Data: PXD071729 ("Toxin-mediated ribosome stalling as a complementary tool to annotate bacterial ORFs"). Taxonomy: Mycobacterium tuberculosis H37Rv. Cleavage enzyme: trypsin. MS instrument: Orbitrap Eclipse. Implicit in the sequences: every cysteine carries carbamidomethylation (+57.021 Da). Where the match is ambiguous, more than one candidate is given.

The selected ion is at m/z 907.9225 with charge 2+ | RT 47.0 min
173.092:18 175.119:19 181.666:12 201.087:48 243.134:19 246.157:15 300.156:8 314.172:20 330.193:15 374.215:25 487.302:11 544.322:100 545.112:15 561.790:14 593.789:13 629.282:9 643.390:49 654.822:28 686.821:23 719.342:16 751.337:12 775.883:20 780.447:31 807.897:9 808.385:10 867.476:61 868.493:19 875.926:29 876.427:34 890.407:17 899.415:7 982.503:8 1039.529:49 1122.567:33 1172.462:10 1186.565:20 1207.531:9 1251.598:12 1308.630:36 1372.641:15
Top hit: AELEGEM(ox)GDSHVGLQAR
Probability: 99%
Calculated mass: 1813.8265 Da; Error: +2.2 ppm; Share of listed intensity explained: 86%; Bonds covered: 14 of 16; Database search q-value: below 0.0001; Precursor neutral mass: 1813.830 Da; Order taken from the database: A1-E2, G5-E6
Identified fragments: 175.12: y_1, 246.16: y_2, 374.22: y_3, 487.30: y_4, 544.32: y_5, 643.39: y_6, 780.45: y_7, 867.48: y_8, 982.50: y_9, 1039.53: y_10, 1186.57: y_11, 593.79: y_11(2+), 1372.64: y_13, 686.82: y_13(2+), 751.34: y_14(2+), 201.09: b_2, 314.17: b_3, 629.28: b_6, 1172.46: b_11, 1122.57: y_11-CH4SO, 561.79: y_11-CH4SO(2+), 1308.63: y_13-CH4SO, 654.82: y_13-CH4SO(2+), 719.34: y_14-CH4SO(2+), 1207.53: b_12-CH4SO, 173.09: a_2, 875.93: p-CH4SO(2+), 899.42: p-NH3(2+), 243.13: int. EL, 300.16: int. LEG, 876.43: p-CH4SO(2+) M+1